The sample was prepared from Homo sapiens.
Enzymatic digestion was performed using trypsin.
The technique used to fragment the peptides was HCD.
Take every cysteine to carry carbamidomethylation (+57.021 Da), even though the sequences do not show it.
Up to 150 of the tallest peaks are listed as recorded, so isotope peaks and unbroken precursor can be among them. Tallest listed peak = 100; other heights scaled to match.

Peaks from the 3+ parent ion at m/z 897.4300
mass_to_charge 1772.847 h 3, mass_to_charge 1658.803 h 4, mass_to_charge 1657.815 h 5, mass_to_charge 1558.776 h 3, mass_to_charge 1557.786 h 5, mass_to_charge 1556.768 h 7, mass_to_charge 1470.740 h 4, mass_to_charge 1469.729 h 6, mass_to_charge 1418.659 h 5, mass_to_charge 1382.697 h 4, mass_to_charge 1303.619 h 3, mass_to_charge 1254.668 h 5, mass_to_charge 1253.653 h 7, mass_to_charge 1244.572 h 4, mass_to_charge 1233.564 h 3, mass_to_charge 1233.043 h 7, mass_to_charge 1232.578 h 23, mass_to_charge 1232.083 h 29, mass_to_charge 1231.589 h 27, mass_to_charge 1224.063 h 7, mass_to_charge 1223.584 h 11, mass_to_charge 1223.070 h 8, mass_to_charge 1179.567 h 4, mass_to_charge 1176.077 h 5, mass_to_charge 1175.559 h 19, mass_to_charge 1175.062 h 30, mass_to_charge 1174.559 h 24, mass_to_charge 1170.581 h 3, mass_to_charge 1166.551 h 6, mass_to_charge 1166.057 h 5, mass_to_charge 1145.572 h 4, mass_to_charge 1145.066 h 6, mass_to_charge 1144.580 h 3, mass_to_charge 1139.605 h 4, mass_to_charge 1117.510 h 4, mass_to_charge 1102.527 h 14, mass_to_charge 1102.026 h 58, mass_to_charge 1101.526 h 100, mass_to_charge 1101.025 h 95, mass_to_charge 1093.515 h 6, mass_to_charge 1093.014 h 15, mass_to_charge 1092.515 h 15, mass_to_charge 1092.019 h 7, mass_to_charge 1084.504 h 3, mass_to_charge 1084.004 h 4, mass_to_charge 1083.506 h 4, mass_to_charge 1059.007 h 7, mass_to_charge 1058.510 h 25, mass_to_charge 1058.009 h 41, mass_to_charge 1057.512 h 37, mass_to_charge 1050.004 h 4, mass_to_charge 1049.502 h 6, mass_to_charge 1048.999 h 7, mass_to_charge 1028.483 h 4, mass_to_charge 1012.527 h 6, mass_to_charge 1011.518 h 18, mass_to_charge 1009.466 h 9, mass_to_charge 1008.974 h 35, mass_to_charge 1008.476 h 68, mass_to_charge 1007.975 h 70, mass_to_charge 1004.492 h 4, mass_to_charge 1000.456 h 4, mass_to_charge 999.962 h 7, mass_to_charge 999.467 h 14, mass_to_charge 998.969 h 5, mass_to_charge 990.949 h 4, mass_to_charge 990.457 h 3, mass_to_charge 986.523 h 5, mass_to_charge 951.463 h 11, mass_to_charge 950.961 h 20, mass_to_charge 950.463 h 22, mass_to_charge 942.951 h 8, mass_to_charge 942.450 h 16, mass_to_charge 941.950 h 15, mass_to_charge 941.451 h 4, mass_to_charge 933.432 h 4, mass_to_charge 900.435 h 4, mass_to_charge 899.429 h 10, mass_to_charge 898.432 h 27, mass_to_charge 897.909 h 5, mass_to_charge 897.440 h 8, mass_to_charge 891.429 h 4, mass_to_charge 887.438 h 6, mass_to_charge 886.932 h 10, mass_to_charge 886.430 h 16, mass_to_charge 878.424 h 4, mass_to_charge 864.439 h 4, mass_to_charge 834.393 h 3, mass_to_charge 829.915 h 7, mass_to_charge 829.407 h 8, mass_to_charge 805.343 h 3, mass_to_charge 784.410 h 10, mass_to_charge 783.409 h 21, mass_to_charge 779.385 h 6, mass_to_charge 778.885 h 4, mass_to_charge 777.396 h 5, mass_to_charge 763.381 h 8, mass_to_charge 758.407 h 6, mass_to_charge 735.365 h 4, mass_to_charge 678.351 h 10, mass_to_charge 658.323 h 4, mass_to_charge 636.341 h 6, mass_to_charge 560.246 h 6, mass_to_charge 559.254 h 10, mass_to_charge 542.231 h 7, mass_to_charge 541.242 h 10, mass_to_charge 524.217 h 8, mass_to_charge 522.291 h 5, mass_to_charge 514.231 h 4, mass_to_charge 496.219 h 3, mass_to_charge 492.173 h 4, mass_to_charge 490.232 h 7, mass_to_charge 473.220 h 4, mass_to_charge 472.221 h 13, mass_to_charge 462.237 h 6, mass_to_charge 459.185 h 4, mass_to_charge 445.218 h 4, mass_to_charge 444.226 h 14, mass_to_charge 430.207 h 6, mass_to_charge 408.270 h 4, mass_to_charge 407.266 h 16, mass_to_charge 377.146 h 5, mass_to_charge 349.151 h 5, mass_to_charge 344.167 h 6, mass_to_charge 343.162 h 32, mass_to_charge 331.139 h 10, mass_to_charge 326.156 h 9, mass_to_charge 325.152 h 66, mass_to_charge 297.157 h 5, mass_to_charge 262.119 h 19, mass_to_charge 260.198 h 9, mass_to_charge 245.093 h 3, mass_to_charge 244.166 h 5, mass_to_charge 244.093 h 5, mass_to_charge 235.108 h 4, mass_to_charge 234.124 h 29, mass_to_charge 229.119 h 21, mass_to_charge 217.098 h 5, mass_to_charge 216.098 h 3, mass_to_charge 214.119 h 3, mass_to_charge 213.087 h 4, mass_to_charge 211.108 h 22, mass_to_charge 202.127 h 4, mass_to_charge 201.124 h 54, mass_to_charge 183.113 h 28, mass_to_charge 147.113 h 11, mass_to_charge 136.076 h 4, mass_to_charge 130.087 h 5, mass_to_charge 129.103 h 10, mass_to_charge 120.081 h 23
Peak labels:
- 147.113: y1
- 260.198: y2
- 407.266: y3
- 522.291: y4
- 636.341: y5
- 783.409: y6
- 1011.518: y8
- 1139.605: y9
- 1253.653: y10
- 1382.697: y11
- 1469.729: y12
- 735.365: y12++
- 1556.768: y13
- 778.885: y13++
- 1657.815: y14
- 829.407: y14++
- 886.430: y15++
- 950.463: y16++
- 1007.975: y17++
- 1057.512: y18++
- 1101.025: y19++
- 1174.559: y20++
- 1231.589: y21++
- 229.119: b2
- 343.162: b3
- 490.232: b4
- 129.103: y1-H2O
- 130.087: y1-NH3
- 941.451: y16-H2O++
- 941.950: y16-NH3++
- 998.969: y17-H2O++
- 999.467: y17-NH3++
- 1048.999: y18-NH3++
- 1092.019: y19-H2O++
- 1092.515: y19-NH3++
- 1166.057: y20-NH3++
- 1223.070: y21-NH3++
- 211.108: b2-H2O
- 325.152: b3-H2O
- 472.221: b4-H2O
- 559.254: b5-H2O
- 658.323: b6-H2O
- 201.124: a2
- 462.237: a4
- 891.429: precursor-H2O+++
- 214.119: int. VN
- 216.098: int. NT
- 217.098: int. FS-H2O
- 234.124: int. NF-CO
- 235.108: int. FS
- 244.093: int. DQ
- 262.119: int. NF
- 331.139: int. NFS-H2O
- 349.151: int. NFS
- 377.146: int. DFN
- 459.185: int. DQNT
- 492.173: int. DFND
- 524.217: int. FNDF
- 120.081: imm(F)
- 202.127: a2 iso1
- 326.156: b3-H2O iso1
- 344.167: b3 iso1
- 408.270: y3 iso1
- 473.220: b4-H2O iso1
- 779.385: y13++ iso1
- 784.410: y6 iso1
- 829.915: y14++ iso1
- 886.932: y15++ iso1
- 887.438: y15++ iso2
- 942.450: y16-NH3++ iso1
- 942.951: y16-NH3++ iso2
- 950.961: y16++ iso1
- 951.463: y16++ iso2
- 999.962: y17-NH3++ iso1
- 1000.456: y17-NH3++ iso2
- 1008.476: y17++ iso1
- 1008.974: y17++ iso2
- 1012.527: y8 iso1
- 1049.502: y18-NH3++ iso1
- 1050.004: y18-NH3++ iso2
- 1058.009: y18++ iso1
- 1058.510: y18++ iso2
- 1059.007: y18++ iso3
- 1093.014: y19-NH3++ iso1
- 1093.515: y19-NH3++ iso2
- 1101.526: y19++ iso1
- 1102.026: y19++ iso2
- 1102.527: y19++ iso3
- 1166.551: y20-NH3++ iso1
- 1175.062: y20++ iso1
- 1175.559: y20++ iso2
- 1232.083: y21++ iso1
- 1232.578: y21++ iso2
- 1470.740: y12 iso1
Candidate: EVNFSVDQNTSSENKIDFNDFIK (secure)
Modifications: none; Formula: C117H176N30O43; Theoretical neutral mass: 2689.2508 Da; Precursor mass error: +6.5 ppm; Cleavages seen: 20 of 22; Protein match: Outer kinetochore KNL1 complex subunit KNL1 (KNL1, Q8NG31); Location: 224-246; Protein's organism: Homo sapiens; Precursor neutral mass: 2689.268 Da